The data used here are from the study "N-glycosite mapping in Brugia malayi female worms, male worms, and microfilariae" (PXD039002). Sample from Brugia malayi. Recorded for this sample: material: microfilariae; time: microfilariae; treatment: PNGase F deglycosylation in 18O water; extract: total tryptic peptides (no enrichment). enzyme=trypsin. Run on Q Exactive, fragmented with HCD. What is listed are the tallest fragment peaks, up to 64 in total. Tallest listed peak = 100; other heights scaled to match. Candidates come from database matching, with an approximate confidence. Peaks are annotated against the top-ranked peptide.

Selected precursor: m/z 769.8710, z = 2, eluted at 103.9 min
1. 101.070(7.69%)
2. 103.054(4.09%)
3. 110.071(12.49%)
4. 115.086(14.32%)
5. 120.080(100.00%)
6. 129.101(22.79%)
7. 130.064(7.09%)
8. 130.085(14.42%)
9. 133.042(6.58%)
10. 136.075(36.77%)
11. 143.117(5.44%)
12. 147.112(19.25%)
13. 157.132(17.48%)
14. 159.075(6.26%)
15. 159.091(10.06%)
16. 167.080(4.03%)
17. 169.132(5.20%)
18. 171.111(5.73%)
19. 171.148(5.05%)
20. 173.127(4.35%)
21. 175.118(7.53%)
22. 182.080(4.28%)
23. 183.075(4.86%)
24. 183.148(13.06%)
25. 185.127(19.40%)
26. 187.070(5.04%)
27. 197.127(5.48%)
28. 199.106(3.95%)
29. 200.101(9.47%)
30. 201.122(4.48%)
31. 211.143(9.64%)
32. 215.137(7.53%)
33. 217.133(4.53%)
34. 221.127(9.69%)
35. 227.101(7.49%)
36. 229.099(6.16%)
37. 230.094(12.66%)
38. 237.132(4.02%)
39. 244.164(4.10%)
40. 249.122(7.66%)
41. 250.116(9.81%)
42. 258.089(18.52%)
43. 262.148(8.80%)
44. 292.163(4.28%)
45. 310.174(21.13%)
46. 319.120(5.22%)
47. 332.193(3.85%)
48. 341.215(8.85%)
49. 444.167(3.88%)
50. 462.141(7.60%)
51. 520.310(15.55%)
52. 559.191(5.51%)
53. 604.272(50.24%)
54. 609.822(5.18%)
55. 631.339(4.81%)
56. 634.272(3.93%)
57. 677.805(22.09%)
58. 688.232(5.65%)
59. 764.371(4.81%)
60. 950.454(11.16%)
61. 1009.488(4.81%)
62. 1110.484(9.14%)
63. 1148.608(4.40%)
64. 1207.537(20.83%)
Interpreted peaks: 147.112 [y1 +K], 310.174 [y2 +Y], 520.310 [y4 +PI], 764.371 [y6 +DE], 950.454 [y7 +W], 1110.484 [y8 +C[Carbamidomethyl]], 1207.537 [y9 +P], 604.272 [y9^2+], 677.805 [y10^2+ +F], 185.127 [b2 +LA], 332.193 [b3 +F], 129.101 [y1-H2O], 130.085 [y1-NH3], 292.163 [y2-H2O], 631.339 [y5-H2O], 157.132 [a2], 183.148 [internal-PI-CO], 199.106 [internal-EP-CO], 211.143 [internal-PI], 227.101 [internal-EP], 230.094 [internal-PC[Carbamidomethyl]-CO], 258.089 [internal-PC[Carbamidomethyl]], 444.167 [internal-PC[Carbamidomethyl]W], 462.141 [internal-C[Carbamidomethyl]WD], 559.191 [internal-PC[Carbamidomethyl]WD], 688.232 [internal-PC[Carbamidomethyl]WDE], 120.080 [F immonium], 133.042 [C(cam) immonium], 136.075 [Y immonium], 159.091 [W immonium]
Sequences that fit: {"LAFPC[Carbamidomethyl]WDEPIYK": "99%"}
Molecular formula: C74H103N15O19S; Monoisotopic mass: 1537.7275 Da; Precursor error: -0.1 ppm; Share of listed intensity explained: 70%; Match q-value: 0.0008; From protein: Aminopeptidase (bma-pam-1, A0A0H5S2I9); Position in protein: 173-184; Species: Brugia malayi; Neutral mass: 1537.727 Da; Order not fixed by the main ion series: L1-A2, D7-E8, P9-I10